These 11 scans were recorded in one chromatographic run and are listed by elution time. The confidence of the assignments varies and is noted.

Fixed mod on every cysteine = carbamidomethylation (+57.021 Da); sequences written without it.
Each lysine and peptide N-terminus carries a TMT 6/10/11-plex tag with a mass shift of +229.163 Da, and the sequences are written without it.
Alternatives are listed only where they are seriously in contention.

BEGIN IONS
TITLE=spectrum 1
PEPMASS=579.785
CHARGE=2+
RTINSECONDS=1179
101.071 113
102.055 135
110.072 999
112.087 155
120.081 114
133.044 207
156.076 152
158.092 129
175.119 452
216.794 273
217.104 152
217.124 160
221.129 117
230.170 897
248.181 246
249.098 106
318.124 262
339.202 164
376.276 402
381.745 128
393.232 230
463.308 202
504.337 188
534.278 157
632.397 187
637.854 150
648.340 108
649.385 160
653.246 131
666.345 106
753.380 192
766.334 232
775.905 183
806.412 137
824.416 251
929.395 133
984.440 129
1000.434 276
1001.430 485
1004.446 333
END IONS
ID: YLCSACR
Confidence in the match: 99%
Fragment annotation: cleaved tag (230.170), y1 (175.119), y2-NH3 (318.124), b5 (824.416), y6 (766.334), b1 (393.232), immonium C(cam) (133.044), b4 (753.380), immonium R-NH3 (112.087), b5-H2O (806.412), y5 (653.246), b6 (984.440), y1-NH3 (158.092), b3-H2O (648.340), b3 (666.345)

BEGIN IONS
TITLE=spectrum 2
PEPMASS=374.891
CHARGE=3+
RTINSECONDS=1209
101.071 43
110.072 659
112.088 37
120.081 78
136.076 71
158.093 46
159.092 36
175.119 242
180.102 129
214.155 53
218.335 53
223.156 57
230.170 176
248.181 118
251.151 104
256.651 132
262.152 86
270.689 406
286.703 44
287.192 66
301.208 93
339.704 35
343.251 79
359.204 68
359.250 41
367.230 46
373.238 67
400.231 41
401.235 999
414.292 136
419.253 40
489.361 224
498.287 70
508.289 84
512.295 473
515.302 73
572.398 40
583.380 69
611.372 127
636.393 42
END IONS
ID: GNPLHLSR
Confidence in the match: 99%
Fragment annotation: b2 (401.235), immonium H (110.072), y4 (512.295), y1 (175.119), cleaved tag (230.170), y4++ (256.651), b4 (611.372), internal LH (251.151), y2 (262.152), b3 (498.287), a4 (583.380), a2 (373.238), b1 (287.192), internal LH-CO (223.156), y1-NH3 (158.093), immonium R-NH3 (112.088)

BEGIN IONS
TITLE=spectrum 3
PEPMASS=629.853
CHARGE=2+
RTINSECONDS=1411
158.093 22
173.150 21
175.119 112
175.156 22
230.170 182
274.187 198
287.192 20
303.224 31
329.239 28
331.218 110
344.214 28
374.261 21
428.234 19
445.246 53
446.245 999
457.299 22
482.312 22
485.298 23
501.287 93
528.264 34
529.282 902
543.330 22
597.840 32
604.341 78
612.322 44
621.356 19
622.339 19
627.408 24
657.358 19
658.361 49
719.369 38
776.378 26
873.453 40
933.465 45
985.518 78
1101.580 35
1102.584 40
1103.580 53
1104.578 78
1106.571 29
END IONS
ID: NIAVENDVR
Confidence in the match: 90%
Fragment annotation: y2 (274.187), cleaved tag (230.170), y1 (175.119), b7 (985.518), b1 (344.214), b4 (627.408), b2 (457.299), y1-NH3 (158.093)

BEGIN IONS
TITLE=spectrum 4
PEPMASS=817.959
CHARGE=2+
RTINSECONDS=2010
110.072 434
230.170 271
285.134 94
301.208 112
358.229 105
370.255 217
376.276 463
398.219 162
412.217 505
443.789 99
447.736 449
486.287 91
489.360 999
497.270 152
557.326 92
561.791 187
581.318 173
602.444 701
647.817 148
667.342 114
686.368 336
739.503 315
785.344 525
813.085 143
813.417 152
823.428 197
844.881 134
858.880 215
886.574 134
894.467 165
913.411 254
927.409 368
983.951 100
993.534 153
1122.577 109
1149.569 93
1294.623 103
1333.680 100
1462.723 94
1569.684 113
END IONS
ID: ALTEANVQYAAVR
Confidence in the match: 60%
Fragment annotation: cleaved tag (230.170), b1 (301.208)

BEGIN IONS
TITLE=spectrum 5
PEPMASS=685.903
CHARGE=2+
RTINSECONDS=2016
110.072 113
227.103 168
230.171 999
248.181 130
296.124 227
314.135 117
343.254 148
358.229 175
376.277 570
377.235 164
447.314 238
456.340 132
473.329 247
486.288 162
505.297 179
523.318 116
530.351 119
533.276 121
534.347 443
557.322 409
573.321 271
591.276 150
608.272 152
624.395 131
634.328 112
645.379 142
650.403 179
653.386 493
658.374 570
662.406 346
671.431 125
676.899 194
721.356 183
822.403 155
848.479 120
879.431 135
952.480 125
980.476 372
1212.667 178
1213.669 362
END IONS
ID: SSETLTFK
Confidence in the match: 90%
Fragment annotation: cleaved tag (230.171), y1 (376.277), parent-H2O++ (676.899), y3 (624.395), b3 (533.276), b4 (634.328)
Probable co-eluting peptide: SCMLTGTPESVQSAK (3+), giving y2 (447.314), y3 (534.347), b3 (608.272), y4 (662.406), b4 (721.356), b5 (822.403), b6 (879.431), b7 (980.476)

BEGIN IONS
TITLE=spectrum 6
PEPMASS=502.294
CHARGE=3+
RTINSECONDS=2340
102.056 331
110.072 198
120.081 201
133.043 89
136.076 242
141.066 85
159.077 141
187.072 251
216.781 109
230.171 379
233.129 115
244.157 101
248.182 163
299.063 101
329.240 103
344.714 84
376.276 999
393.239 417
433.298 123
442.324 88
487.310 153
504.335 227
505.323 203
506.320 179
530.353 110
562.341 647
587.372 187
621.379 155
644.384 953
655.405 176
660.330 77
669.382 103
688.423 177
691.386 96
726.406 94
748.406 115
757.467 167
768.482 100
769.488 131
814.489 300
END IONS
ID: VLSDLGEGEK
Confidence in the match: 99%
Fragment annotation: y1 (376.276), b4 (644.384), y3 (562.341), cleaved tag (230.171), immonium E (102.056), b6 (814.489), internal GE (187.072), y2 (505.323), b5 (757.467), y2-H2O (487.310), internal GE-CO (159.077), y5 (748.406), b1 (329.240), y2-H2O++ (244.157), y4 (691.386), b2 (442.324)

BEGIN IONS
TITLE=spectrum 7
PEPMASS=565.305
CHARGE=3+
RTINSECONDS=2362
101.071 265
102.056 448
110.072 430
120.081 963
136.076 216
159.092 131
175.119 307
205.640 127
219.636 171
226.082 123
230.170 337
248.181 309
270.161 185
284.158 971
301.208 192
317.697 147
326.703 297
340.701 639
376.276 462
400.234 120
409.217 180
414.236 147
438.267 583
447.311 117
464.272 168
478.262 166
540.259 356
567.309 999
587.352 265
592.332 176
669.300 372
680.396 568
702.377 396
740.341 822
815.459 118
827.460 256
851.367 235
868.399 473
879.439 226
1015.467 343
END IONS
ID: YAQTGEIDGELLR
Confidence in the match: 90%
Fragment annotation: immonium E (102.056), y6 (702.377), cleaved tag (230.170), y1 (175.119), immonium Q (101.071), y5 (587.352), b6 (879.439), immonium Y (136.076), b3 (592.332), b2 (464.272), y7 (815.459)
Probable co-eluting peptide: AHELFQAEMFSR (3+), giving y3 (409.217), b2 (438.267), y4 (540.259), b3 (567.309), y5 (669.300), b4 (680.396), y6 (740.341), b5 (827.460), y7 (868.399), y8 (1015.467)

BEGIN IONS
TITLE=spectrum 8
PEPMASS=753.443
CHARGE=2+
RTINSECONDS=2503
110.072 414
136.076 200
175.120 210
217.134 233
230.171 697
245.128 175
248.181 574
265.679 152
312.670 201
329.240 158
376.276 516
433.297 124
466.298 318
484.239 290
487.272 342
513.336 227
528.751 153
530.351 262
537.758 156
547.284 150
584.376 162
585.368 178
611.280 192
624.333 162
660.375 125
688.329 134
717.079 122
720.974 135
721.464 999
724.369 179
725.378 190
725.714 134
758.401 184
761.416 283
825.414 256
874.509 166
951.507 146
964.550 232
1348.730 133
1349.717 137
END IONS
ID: ASNPLAAEFK
Confidence in the match: 60%
Fragment annotation: cleaved tag (230.171), y1 (376.276)

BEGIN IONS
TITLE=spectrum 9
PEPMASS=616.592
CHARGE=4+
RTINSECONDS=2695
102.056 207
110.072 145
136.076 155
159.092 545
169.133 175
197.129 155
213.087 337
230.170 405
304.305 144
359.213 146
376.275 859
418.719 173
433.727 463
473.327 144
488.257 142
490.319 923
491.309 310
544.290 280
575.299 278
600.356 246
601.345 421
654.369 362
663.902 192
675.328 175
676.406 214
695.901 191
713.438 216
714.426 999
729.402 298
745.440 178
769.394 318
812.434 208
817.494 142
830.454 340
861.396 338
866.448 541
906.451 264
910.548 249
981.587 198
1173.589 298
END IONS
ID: EANMEGIVTIM[Oxidation]GLKPETR
Confidence in the match: 90%
Fragment annotation: cleaved tag (230.170), b6 (861.396), b3 (544.290), y11-CH4SO++ (713.438), immonium E (102.056), y10-CH4SO++ (663.902), y10++ (695.901), y11++ (745.440), b4 (675.328), b1 (359.213)
Probable co-eluting peptide: EEIIPVAPDYDK (3+), giving y1 (376.275), b2 (488.257), y3 (654.369), b4 (714.426), y4 (769.394), y5 (866.448), b6 (910.548), b7 (981.587)

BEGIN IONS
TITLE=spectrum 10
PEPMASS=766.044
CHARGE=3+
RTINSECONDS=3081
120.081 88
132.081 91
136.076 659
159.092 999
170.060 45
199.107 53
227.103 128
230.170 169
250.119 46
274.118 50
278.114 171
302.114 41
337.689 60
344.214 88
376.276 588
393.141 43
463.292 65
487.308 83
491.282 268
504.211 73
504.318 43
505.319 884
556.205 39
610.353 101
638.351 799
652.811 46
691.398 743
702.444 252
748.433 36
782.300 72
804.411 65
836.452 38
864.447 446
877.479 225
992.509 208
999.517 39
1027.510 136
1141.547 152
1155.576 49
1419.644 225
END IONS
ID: NFFPEYNYDWWEK
Confidence in the match: 99%
Fragment annotation: immonium W (159.092), y2 (505.319), b3 (638.351), y3 (691.398), immonium Y (136.076), y1 (376.276), b5 (864.447), b2 (491.282), b9 (1419.644), y4 (877.479), y5 (992.509), internal YN (278.114), cleaved tag (230.170), b7 (1141.547), b6 (1027.510), internal PE (227.103), a3 (610.353), b1 (344.214), immonium F (120.081), y2-H2O (487.308), internal PEYN (504.211), internal PEYNYD (782.300), y3-NH3++ (337.689), internal PE-CO (199.107), internal DW-CO (274.118), y6 (1155.576), internal YN-CO (250.119), internal NYD (393.141), internal DW (302.114), a6 (999.517), internal YNYD (556.205), a5 (836.452)

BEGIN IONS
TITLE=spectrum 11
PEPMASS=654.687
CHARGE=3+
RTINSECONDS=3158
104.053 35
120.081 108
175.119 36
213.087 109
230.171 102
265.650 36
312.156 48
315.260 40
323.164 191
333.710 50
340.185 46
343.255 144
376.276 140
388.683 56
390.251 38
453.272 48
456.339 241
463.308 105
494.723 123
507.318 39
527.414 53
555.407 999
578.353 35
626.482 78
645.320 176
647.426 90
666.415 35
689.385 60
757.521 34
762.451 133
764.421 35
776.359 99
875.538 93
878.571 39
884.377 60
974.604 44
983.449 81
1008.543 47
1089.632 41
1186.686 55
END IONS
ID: YHDMPDVIDFLVLR
Confidence in the match: 99%
Fragment annotation: b3++ (323.164), b3 (645.320), y6 (762.451), b6++ (494.723), immonium F (120.081), cleaved tag (230.171), b4 (776.359), y7 (875.538), y5 (647.426), b4++ (388.683), y10 (1186.686), internal PDV (312.156), y8 (974.604), y9 (1089.632), y1 (175.119), b2++ (265.650), immonium M (104.053)

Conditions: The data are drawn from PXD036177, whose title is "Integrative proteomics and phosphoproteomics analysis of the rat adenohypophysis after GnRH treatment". The sample derives from Rattus norvegicus. Experimental condition: material: adenohypophysis; multiplexed conditions: negative control and GnRH (gonadorelin) treated. Protein digestion was performed with trypsin. Spectra were recorded on Q Exactive HF using HCD fragmentation.